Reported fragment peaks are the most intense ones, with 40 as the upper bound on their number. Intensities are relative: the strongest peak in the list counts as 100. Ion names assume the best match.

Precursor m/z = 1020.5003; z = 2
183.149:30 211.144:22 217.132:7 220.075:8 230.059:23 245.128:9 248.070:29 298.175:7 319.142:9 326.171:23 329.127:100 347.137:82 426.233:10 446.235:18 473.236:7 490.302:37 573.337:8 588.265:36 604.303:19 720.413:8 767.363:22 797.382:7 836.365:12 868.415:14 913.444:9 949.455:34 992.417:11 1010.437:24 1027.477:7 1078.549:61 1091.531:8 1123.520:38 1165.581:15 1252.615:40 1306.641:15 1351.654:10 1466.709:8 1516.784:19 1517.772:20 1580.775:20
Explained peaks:
b3-H2O	329.13
b3	347.14
y4	490.30
b2	248.07
b2-H2O	230.06
y13	1580.78
y13-CH4SO	1516.78
y11-CH4SO	1306.64
b8-NH3	868.42
int PLSQ	426.23
y7	913.44
a3	319.14
a2	220.08
y5-CH4SO	573.34
int PLS	298.18
What it could be:
#1 C[Carbamidomethyl]SVLPLSQNQEFM[Oxidation]PFVK: 90%
Elemental formula: C91H142N22O27S2
Error: +0.2 ppm
Backbone bonds with an ion: 5 of 16
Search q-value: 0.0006
Precursor neutral mass: 2038.986 Da
Order taken from the database: C1-S2, P5-Q10, E11-M13, P14-K17

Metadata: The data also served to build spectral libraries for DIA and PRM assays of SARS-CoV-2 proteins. Protease used: trypsin. Spectrometer: Orbitrap Fusion Lumos.